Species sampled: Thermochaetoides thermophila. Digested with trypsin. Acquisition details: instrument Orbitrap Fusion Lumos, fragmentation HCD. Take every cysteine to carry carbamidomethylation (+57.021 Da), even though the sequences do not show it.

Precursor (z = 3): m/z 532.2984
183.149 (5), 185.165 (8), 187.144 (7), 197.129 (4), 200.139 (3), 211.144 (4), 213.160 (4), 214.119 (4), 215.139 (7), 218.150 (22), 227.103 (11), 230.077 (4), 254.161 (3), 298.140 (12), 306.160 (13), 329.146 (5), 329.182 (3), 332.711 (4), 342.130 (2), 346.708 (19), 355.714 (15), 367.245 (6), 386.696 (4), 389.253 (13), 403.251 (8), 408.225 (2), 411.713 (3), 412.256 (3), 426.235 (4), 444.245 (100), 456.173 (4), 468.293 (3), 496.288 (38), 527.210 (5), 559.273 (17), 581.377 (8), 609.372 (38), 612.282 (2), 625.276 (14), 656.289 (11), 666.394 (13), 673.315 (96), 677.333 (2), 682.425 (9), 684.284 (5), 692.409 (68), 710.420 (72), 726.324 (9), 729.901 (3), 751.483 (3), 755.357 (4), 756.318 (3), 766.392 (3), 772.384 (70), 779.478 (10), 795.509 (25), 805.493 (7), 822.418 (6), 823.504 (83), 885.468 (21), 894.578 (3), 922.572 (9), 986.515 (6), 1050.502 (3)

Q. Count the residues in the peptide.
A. A total of 14 residues.

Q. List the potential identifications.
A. RPIELTLVNDPEAK - 99%

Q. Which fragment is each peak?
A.
- y2+ +AK, 218.150
- y4+ +PE, 444.245
- y5+ +D, 559.273
- y6+ +N, 673.315
- y7+ +V, 772.384
- y7++, 386.696
- y8+ +L, 885.468
- y9+ +T, 986.515
- b2+ +RP, 254.161
- b3+ +I, 367.245
- b4+ +E, 496.288
- b5+ +L, 609.372
- b6+ +T, 710.420
- b6++, 355.714
- b7+ +L, 823.504
- b7++, 412.256
- b8+ +V, 922.572
- y2-H2O+, 200.139
- y3-H2O+, 329.182
- y4-H2O+, 426.235
- y6-NH3+, 656.289
- y7-NH3+, 755.357
- b6-H2O+, 692.409
- b6-H2O++, 346.708
- b7-H2O+, 805.493
- b7-H2O++, 403.251
- a4+, 468.293
- a5+, 581.377
- a6+, 682.425
- a7+, 795.509
- a8+, 894.578
- int(PI-CO), 183.149
- int(LV-CO), 185.165
- int(LT-CO), 187.144
- int(LT-H2O), 197.129
- int(PI), 211.144
- int(LV), 213.160
- int(VN), 214.119
- int(LT), 215.139
- int(PE), 227.103
- int(ND), 230.077
- int(PEA), 298.140
- int(VND), 329.146
- int(DPE), 342.130
- int(NDPE), 456.173

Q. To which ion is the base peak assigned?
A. Assignment for m/z 444.245: y4+, i.e. the last 4 residues (PEAK), charge 1+.

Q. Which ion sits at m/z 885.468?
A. Identity of m/z 885.468: y8+ - the last 8 residues (LVNDPEAK), charge 1+.

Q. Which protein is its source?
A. Dynamin-like GTPase MGM1, mitochondrial (MGM1, G0SGC7, Chaetomium thermophilum), residues 288 to 301.

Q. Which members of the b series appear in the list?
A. b2, b3, b4, b5, b6, b7 and b8.